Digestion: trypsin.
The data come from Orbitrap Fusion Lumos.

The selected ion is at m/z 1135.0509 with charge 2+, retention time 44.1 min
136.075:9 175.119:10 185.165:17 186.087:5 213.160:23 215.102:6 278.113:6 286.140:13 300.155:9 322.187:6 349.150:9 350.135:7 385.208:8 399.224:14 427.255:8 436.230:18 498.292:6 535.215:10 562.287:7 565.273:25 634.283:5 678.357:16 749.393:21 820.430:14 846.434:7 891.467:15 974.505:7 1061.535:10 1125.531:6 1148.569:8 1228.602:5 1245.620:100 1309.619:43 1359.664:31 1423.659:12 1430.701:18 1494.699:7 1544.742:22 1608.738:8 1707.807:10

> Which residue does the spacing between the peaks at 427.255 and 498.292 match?
Gap of 71.037 observed, consistent with residue mass 71.037 for alanine (A).

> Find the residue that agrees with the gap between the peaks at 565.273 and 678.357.
They sit 113.084 apart, and that matches leucine or isoleucine (L/I) (residue mass 113.084).

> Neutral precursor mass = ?
Take the m/z, subtract 1.00728, multiply what remains by 2, and you get 2268.087 Da.

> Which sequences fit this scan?
LVVDAYNANPSSM[Oxidation]AAAIENFR [99%]

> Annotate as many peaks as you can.
136.075 = immonium Y, 175.119 = y1, 185.165 = a2, 186.087 = NA internal, 213.160 = b2, 215.102 = VD internal, 278.113 = YN internal, 286.140 = VDA internal, 322.187 = y2, 349.150 = AYN internal, 350.135 = DAY internal, 385.208 = VVDA internal, 427.255 = b4, 436.230 = y3, 498.292 = b5, 565.273 = y4, 678.357 = y5, 749.393 = y6, 820.430 = y7, 846.434 = b8, 891.467 = y8, 974.505 = y9-CH4SO, 1061.535 = y10-CH4SO, 1125.531 = y10, 1148.569 = y11-CH4SO, 1245.620 = y12-CH4SO, 1309.619 = y12, 1359.664 = y13-CH4SO, 1423.659 = y13, 1430.701 = y14-CH4SO, 1494.699 = y14, 1544.742 = y15-CH4SO, 1608.738 = y15, 1707.807 = y16-CH4SO

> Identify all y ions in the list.
y1, y2, y3, y4, y5, y6, y7, y8, y10, y12, y13, y14 and y15.

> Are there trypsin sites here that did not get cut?
No missed sites.

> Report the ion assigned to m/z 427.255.
That's b4 at m/z 427.255, in other words the first 4 residues (LVVD), charge 1+.